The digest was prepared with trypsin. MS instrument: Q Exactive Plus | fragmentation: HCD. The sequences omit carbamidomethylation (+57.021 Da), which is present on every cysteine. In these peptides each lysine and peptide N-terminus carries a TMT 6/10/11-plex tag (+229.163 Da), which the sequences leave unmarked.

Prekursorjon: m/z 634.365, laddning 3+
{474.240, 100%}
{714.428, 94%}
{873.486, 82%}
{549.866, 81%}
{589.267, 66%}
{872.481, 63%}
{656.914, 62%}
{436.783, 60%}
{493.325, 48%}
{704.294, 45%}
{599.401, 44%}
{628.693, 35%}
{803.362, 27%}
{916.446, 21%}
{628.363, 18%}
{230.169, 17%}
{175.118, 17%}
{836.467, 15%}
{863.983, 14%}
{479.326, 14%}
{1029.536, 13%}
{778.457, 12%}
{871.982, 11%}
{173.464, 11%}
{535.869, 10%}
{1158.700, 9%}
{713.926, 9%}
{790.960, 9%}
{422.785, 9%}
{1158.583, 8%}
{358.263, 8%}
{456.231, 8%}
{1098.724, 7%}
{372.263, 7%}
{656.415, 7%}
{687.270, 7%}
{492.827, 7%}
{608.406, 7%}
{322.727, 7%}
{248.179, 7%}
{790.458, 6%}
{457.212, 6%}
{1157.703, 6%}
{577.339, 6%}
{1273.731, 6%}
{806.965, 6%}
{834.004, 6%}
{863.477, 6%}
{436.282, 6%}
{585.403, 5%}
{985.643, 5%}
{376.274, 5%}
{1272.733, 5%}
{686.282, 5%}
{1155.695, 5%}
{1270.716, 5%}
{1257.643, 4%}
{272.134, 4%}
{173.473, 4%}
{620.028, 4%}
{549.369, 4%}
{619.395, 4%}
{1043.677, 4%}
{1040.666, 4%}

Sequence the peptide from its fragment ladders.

The precursor ion (m/z 634.365, charge 3+) has a neutral mass of 1900.073 Da.

The y-ion series, read from the C-terminus, with a start of 19.018 (water plus a proton):
y1 175.118: +156.100 = R
y 474.240: +299.122 = unidentified residues
y 589.267: +115.027 = D
y 704.294: +115.027 = maybe D
y 803.362: +99.068 = V
y 916.446: +113.084 = L/I
y 1029.536: +113.090 = L/I
y 1158.583: +129.047 = E
y 1257.643: +99.060 = V
The whole peptide (MH+) lies 643.44 above the last y ion, matching possibly G + K(+229.16), after taking off the terminal +229.16

b series, read from the N-terminus, starting from a proton (1.007):
b 985.643: +984.636 = unidentified residues
b 1098.724: +113.081 = L/I

Partial sequence: [643.44 Da]VELLV[115.027 Da]D[299.122 Da]R. Mass does not tell L from I, so L stands for either.

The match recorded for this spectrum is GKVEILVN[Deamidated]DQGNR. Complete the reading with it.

[TMT6plex]-GK[TMT6plex] weighs 643.442, for the gap of 643.44.
N[Deamidated] weighs 115.027, for the gap of 115.027.
QGN weighs 299.123, for the gap of 299.122.
The whole peptide comes to 1900.078 Da, against 1900.073 measured.

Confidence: secure
Annotation:
- 175.118: y1
- 474.240: y4
- 589.267: y5
- 704.294: y6
- 803.362: y7
- 916.446: y8
- 1029.536: y9
- 1158.583: y10
- 1257.643: y11
- 322.727: b2++
- 372.263: b3++
- 436.783: b4++
- 985.643: b5
- 493.325: b5++
- 1098.724: b6
- 549.866: b6++
- 599.401: b7++
- 656.914: b8++
- 714.428: b9++
- 778.457: b10++
- 806.965: b11++
- 863.983: b12++
- 272.134: y2-NH3
- 456.231: y4-H2O
- 457.212: y4-NH3
- 686.282: y6-H2O
- 687.270: y6-NH3
- 628.363: prec-H2O+++
- 628.693: prec-NH3+++
- 230.169: tag ion